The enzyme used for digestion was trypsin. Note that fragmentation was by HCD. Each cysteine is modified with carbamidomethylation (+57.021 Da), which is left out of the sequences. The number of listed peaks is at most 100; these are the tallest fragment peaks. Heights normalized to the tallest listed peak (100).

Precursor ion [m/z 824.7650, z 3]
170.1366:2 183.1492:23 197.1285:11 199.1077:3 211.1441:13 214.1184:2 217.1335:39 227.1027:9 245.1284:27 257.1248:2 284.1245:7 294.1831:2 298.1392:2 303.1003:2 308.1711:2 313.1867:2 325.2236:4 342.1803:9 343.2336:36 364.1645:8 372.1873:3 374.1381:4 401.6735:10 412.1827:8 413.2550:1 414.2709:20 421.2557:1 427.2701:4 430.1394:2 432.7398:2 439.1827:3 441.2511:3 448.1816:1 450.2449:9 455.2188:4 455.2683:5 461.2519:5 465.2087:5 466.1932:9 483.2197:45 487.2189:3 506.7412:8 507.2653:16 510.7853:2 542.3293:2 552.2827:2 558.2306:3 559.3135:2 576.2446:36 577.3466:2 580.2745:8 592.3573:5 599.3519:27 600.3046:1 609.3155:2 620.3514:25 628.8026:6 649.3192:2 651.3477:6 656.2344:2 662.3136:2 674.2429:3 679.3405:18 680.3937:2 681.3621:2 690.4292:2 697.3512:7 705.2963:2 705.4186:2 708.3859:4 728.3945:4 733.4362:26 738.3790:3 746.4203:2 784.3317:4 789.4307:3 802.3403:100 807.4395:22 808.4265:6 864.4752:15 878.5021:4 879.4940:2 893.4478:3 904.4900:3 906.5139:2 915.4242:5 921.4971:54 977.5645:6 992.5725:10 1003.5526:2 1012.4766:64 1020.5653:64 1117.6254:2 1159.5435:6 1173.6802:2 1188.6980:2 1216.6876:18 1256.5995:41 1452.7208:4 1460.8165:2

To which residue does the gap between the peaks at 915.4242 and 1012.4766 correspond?
A gap of 97.0524 fits proline (P), residue mass 97.0528.

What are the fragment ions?
m/z 183.1492: int. PI-28
m/z 197.1285: int. VP
m/z 199.1077: int. PE-28
m/z 211.1441: int. PI
m/z 214.1184: b2
m/z 217.1335: int. PF-28
m/z 227.1027: int. PE
m/z 245.1284: int. PF
m/z 294.1831: int. PVP
m/z 308.1711: int. HGI
m/z 313.1867: b3
m/z 342.1803: int. PFP
m/z 364.1645: y3
m/z 401.6735: y7(2+)
m/z 421.2557: int. HGIL
m/z 430.1394: int. PDGC
m/z 432.7398: b8(2+)
m/z 439.1827: int. PEPD
m/z 441.2511: int. PVPF
m/z 450.2449: b4
m/z 455.2683: int. PFPI
m/z 461.2519: b9(2+)
m/z 506.7412: y9(2+)
m/z 507.2653: b5
m/z 510.7853: b10(2+)
m/z 558.2306: y5-18
m/z 559.3135: b11(2+)
m/z 576.2446: y5
m/z 580.2745: y10(2+)
m/z 592.3573: a6
m/z 620.3514: b6
m/z 628.8026: y11(2+)
m/z 649.3192: int. PIPEPD
m/z 656.2344: int. PEPDGC
m/z 681.3621: int. PFPIPE
m/z 733.4362: b7
m/z 784.3317: y7-18
m/z 802.3403: y7
m/z 864.4752: b8
m/z 915.4242: y8
m/z 921.4971: b9
m/z 992.5725: a10
m/z 1012.4766: y9
m/z 1020.5653: b10
m/z 1117.6254: b11
m/z 1159.5435: y10
m/z 1188.6980: a12
m/z 1216.6876: b12
m/z 1256.5995: y11
m/z 1452.7208: y13
m/z 1460.8165: b14

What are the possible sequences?
1) (carb)-AVVHGILMGVPVPFPIPEPDGCK	near certain

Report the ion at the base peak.
m/z 802.3403 is identified as y7, representing the last 7 residues (PEPDGCK), charge 1+.